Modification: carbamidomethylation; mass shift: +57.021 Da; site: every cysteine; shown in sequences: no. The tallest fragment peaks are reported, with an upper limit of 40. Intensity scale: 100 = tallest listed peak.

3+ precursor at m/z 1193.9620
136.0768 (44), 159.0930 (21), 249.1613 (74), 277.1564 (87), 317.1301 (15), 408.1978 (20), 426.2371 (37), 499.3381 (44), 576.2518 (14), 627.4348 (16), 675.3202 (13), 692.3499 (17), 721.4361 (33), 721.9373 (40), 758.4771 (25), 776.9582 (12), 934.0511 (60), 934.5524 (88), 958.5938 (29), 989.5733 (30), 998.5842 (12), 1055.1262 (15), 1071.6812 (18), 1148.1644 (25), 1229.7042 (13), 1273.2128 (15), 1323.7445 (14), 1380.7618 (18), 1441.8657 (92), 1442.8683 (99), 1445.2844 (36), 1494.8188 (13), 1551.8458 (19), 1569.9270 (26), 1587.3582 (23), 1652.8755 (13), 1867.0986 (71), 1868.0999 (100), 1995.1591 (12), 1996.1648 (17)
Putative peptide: IYMANVENTSYWLQPSLQPSSVISIMKPVRK (prob. 90%)
Formula: C162H259N41O46S2
Monoisotopic mass: 3578.8629 Da
Explained intensity: 84%
Neutral mass: 3578.864 Da
Order not fixed by the main ion series: I1-Y2, A4-V6, E7-L13, P15-L17, P19-V22, S24-I25, P28-K31
Marked peaks: 499.34 y4 | 627.43 y5 | 758.48 y6 | 958.59 y8 | 1071.68 y9 | 1441.87 y13 | 721.44 y13 2+ | 1569.93 y14 | 1867.10 y17 | 934.05 y17 2+ | 1995.16 y18 | 277.16 b2 | 408.20 b3 | 692.35 b6 | 776.96 y14-NH3 2+ | 989.57 y18-NH3 2+ | 576.25 b5-NH3 | 675.32 b6-NH3 | 249.16 a2 | 317.13 internal MAN | 426.24 internal LQPS | 136.08 imm(Y) | 159.09 imm(W) | 721.94 y13 2+ 13C | 934.55 y17 2+ 13C | 1442.87 y13 13C | 1868.10 y17 13C | 1996.16 y18 13C

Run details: For digestion, trypsin was used. Spectra were acquired by HCD fragmentation; the instrument was Orbitrap Exploris 480.